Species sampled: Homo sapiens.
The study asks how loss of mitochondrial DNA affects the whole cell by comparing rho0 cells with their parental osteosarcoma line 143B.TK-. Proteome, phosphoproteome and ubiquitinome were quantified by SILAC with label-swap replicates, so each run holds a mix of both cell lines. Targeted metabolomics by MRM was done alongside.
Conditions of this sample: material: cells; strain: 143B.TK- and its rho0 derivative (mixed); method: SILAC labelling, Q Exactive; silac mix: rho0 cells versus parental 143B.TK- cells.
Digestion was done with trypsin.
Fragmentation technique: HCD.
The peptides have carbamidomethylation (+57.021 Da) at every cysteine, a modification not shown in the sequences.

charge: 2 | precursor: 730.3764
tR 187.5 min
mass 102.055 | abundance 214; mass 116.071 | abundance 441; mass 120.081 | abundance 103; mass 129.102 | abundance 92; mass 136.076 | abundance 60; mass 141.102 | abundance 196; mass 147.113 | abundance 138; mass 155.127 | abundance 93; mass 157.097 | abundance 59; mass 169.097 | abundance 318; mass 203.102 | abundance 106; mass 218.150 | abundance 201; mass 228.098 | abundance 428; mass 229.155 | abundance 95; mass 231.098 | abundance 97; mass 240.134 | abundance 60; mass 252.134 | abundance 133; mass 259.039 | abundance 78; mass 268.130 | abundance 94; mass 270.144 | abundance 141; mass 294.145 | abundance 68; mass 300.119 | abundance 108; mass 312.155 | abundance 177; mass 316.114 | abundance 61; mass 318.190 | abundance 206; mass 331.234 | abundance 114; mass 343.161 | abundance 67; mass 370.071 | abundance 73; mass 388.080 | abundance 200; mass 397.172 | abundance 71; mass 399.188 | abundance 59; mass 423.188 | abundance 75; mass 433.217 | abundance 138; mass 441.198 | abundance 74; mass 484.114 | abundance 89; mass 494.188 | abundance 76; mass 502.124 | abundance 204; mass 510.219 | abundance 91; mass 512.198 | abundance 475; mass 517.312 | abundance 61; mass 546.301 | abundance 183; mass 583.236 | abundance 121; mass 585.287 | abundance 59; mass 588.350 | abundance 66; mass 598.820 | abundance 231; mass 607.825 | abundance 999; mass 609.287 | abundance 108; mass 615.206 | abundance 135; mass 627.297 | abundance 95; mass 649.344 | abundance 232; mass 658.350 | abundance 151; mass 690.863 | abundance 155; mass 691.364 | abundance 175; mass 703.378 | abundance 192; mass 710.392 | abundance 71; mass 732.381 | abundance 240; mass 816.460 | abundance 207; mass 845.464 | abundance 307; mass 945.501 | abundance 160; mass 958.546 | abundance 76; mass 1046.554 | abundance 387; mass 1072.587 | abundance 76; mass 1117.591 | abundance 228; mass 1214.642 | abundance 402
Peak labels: 147.113 (y1+ +K), 218.150 (y2+ +A), 331.234 (y3+ +L), 517.312 (y4+ +W), 588.350 (y5+ +A), 703.378 (y6+ +D), 816.460 (y7+ +L), 945.501 (y8+ +E), 1046.554 (y9+ +T), 1117.591 (y10+ +A), 1214.642 (y11+ +P), 607.825 (y11++), 658.350 (y12++ +T), 343.161 (b3+ +(carb)-TTP), 129.102 (y1-H2O+), 598.820 (y11-H2O++), 649.344 (y12-H2O++), 228.098 (b2-H2O+), 252.134 (internal TPA-H2O), 270.144 (internal TPA), 399.188 (internal PATE), 627.297 (internal PATELD), 102.055 (imm. E)
Candidate peptides:
1. (carb)-TTPATELDAWLAK - near certain, 99%
PTMs: carbamylation on the N-terminus | Formula: C65H102N16O22 | Mass error: +1.9 ppm | Explained intensity: 47% | Backbone bonds with an ion: 12 of 12 | Protein match: UPF0696 protein C11orf68 (C11orf68, Q9H3H3) | Protein positions: 85-97 | Neutral mass: 1458.738 Da | Residues the ladder does not order: none